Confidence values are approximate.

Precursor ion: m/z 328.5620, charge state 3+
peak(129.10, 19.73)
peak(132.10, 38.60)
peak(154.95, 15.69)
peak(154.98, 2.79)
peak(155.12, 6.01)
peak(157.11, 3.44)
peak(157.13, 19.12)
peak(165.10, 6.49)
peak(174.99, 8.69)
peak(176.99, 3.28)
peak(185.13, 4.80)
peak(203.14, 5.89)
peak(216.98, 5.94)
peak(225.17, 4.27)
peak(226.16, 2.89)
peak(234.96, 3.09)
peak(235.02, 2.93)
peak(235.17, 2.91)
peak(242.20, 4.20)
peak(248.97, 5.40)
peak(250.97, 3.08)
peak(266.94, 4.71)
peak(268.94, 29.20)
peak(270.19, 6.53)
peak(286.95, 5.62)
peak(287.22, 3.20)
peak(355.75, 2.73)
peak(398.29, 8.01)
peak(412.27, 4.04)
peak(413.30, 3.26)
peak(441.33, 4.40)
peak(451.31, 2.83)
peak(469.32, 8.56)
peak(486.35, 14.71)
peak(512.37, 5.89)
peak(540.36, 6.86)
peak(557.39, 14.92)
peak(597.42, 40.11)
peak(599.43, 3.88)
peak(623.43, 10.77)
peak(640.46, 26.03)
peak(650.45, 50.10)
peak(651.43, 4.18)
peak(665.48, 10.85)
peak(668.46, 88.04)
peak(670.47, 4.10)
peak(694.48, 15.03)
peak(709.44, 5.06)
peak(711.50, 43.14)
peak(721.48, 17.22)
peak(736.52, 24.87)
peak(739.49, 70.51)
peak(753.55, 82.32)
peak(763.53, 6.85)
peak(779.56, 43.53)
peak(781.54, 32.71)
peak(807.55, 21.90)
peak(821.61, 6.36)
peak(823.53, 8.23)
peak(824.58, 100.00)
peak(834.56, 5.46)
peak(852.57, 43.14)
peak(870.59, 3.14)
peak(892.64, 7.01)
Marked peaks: 132.10 [y1], 185.13 [y2-H2O], 203.14 [y2], 226.16 [b4-H2O++], 235.17 [b4++], 242.20 [a2], 270.19 [b2], 398.29 [b3], 441.33 [a4], 451.31 [b4-H2O], 469.32 [b4], 597.42 [b5], 640.46 [a6], 650.45 [b6-H2O], 651.43 [b6-NH3], 668.46 [b6], 753.55 [a7], 763.53 [b7-H2O], 781.54 [b7], 824.58 [a8], 834.56 [b8-H2O], 852.57 [b8]
Sequence: RIKAKAIAI
Certainty: 0.99
Mods: none
Chemical formula: C45H86N14O10
Theoretical neutral mass: 982.6651 Da
Precursor mass error: -1.0 ppm
Share of listed intensity explained: 53%
Bonds covered: 7 of 8
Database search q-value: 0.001
From protein: La-related protein 4B (LARP4B, Q92615)
Order taken from the database: R1-I2

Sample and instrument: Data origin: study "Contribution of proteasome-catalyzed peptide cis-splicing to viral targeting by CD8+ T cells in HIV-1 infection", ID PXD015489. The analysed material came from Homo sapiens. Cells lysed, HLA-I complexes immunoprecipitated with W6/32, peptides acid-eluted, RP-HPLC fractionated (odd/even pools without beta2-microglobulin), label-free LC-MS/MS on Orbitrap Fusion Lumos with de novo sequencing. Conditions of this sample: strain: C8166; material: T cell line cells; treatment: uninfected; extract: HLA class I-bound peptides (W6/32 immunoprecipitation). The peptides were analyzed without enzymatic digestion. Source instrument: Orbitrap Fusion Lumos.